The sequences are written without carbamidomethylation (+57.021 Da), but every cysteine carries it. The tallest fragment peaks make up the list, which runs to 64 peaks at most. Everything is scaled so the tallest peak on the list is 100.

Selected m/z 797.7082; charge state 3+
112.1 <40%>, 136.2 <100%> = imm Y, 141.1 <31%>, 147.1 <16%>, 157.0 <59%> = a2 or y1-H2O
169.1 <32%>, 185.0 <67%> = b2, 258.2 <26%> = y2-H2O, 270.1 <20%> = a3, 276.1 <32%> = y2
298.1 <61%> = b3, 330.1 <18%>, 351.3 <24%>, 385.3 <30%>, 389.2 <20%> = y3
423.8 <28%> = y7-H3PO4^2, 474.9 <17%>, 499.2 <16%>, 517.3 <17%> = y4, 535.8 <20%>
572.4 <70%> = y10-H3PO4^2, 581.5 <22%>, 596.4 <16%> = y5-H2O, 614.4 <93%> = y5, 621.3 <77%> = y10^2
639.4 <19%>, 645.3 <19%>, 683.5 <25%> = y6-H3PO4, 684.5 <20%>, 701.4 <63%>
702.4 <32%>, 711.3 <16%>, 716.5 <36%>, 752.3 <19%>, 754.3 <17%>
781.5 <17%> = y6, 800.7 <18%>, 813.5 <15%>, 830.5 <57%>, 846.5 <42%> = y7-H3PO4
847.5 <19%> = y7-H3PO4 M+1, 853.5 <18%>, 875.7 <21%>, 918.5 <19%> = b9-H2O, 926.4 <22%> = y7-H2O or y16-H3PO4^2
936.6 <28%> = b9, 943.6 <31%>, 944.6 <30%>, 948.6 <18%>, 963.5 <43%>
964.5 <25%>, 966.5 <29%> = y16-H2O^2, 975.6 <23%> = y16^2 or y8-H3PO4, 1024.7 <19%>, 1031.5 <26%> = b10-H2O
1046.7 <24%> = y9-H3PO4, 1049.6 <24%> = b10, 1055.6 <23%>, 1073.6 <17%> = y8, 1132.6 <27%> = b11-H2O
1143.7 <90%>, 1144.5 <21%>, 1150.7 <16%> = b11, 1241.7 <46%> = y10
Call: AILGSYDSELTPAEYS[Phospho]PQLTR
ID confidence: very strong
Bond coverage: 11 of 20
Species: Homo sapiens
Order not shown by the fragments: A1-I2, G4-E9, P12-A13, E14-Y15, T20-R21

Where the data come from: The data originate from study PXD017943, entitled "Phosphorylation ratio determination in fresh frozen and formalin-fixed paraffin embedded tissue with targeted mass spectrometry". Sample organism: Homo sapiens. Sample details: material: fresh frozen brain tissue; clinical group: glioblastoma multiforme. Note that the instrument was Orbitrap Fusion Lumos. Fragment masses are of low resolution, good to about 0.5 m/z.